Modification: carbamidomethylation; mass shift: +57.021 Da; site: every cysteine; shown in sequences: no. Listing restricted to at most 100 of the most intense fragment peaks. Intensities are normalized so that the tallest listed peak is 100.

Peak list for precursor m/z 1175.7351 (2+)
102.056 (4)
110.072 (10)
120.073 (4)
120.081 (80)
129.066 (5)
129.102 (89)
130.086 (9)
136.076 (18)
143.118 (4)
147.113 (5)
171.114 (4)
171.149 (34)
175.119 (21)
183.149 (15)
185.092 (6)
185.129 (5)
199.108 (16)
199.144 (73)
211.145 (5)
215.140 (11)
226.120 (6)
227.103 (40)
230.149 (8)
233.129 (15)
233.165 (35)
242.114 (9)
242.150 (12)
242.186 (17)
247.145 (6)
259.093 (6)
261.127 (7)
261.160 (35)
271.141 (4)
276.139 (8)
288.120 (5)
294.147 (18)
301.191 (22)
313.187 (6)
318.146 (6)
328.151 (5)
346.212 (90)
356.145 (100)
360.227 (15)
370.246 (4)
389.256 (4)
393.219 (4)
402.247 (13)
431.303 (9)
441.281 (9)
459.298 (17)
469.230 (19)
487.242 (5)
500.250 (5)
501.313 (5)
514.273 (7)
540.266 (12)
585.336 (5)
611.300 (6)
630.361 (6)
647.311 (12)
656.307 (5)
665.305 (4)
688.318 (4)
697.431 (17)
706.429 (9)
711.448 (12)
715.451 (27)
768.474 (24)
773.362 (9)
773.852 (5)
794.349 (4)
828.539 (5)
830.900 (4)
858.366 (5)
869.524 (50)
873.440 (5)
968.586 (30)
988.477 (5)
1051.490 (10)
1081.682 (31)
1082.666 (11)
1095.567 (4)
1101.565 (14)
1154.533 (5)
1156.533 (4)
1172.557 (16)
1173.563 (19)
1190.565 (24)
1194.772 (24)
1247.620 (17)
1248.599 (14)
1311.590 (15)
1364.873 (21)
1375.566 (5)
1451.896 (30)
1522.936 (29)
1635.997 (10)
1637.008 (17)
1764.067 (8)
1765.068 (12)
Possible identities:
1) VVFLKQLASGLLLVTGPLVLNR (99%)
Modifications: none
Error: +1.9 ppm
Intensity explained: 54%
Organism: Homo sapiens
Labelled peaks:
346.212  b3
120.081  immonium F
199.144  b2
869.524  y8
261.160  int(FL)
233.165  int(FL-CO)
171.149  a2
1081.682  y10
968.586  y9
1451.896  y14
1522.936  y15
715.451  b6
1194.772  y11
768.474  y7
175.119  y1
1364.873  y13
459.298  b4
242.186  int(LK)
697.431  b6-H2O
1637.008  y16 13C
183.149  int(PL-CO)
360.227  int(VFL)
402.247  y3
1765.068  y17 13C
242.150  int(QL)
711.448  y6
1635.997  y16
431.303  a4
441.281  b4-H2O
1764.067  y17
313.187  int(QLA)
247.145  int(VF)
828.539  b7
211.145  int(PL)
185.129  int(LA)
501.313  y4
389.256  int(FLK)
171.114  int(GL)
370.246  int(LKQ)
143.118  int(GL-CO)

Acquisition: Sampled organism(s): Homo sapiens. Recorded for this sample: material: primary fibroblasts; treatment: untreated control; extract: nuclear protein fraction; method: LC-MS/MS Q Exactive, data-dependent, label-free. Proteolysis: trypsin. Fragmented by HCD.